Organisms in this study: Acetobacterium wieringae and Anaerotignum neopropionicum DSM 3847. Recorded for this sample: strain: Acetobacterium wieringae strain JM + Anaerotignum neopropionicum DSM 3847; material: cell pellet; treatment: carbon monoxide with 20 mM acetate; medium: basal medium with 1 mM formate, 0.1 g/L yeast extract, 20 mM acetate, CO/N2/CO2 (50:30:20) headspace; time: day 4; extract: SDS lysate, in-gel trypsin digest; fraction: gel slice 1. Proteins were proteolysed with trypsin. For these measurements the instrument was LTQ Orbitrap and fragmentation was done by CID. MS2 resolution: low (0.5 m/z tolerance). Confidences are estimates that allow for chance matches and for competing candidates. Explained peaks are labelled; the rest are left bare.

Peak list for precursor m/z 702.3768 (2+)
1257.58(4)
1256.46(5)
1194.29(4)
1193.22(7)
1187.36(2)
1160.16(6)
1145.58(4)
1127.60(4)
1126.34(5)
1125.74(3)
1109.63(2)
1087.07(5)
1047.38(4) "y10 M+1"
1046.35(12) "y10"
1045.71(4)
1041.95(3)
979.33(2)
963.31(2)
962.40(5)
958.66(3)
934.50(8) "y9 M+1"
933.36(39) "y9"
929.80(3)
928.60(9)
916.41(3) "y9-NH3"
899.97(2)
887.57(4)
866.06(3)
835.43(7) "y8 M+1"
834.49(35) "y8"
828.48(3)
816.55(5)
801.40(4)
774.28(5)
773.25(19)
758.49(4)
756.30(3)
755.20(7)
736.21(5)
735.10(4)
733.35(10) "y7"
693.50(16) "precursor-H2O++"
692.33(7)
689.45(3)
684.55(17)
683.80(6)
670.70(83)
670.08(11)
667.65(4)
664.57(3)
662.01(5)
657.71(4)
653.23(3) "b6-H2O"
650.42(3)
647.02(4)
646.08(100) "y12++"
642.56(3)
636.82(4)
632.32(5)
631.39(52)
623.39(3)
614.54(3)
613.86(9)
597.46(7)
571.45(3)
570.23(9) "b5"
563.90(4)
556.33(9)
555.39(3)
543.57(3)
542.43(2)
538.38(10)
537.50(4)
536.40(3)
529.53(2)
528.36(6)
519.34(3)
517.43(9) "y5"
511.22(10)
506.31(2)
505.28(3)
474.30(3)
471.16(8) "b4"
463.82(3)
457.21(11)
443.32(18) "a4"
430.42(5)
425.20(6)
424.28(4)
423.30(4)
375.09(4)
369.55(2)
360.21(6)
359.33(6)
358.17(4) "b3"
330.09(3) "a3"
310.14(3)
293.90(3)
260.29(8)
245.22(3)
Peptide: IPM[Oxidation]IVTTDAEVAK (high, 99%)
Modified residues: oxidation on M3
Chemical formula: C61H106N14O21S
Calculated mass: 1402.7378 Da
Precursor mass error: +0.9 ppm
Explained intensity: 35%
Backbone bonds with an ion: 6 of 12
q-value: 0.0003
Neutral mass: 1402.739 Da
Stretches of unproven order: P2-M3, T7-D8, A9-K13